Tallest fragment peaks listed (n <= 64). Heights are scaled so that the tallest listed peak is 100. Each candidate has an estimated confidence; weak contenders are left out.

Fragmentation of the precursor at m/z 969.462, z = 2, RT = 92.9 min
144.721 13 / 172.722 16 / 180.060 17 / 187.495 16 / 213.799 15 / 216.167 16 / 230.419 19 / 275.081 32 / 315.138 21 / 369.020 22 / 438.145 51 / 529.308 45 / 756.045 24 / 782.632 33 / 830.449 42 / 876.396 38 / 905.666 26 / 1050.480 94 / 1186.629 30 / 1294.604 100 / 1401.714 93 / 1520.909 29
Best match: NC[+57.0215]YVSQQDLGPFPSGIR (0.90)
Mods: carbamidomethylation on C2
Explained intensity: 37%
Backbone bonds with an ion: 6 of 16
From protein: Sphingomyelin phosphodiesterase 2 (Smpd2, O70572)
Location: 220-236
Species: Mus musculus
Neutral mass: 1936.909 Da
Order taken from the database: N1-C2, S5-Q6, Q7-L9, G10-F12, P13-R17
Ions assigned:
* 275.081 = b2
* 438.145 = b3
* 529.308 = y5
* 830.449 = y8
* 1186.629 = y11
* 1401.714 = y13

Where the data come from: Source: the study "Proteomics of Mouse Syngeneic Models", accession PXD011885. The sample was obtained from Mus musculus. Proteolytic enzyme: trypsin. Measured on Q Exactive (HCD).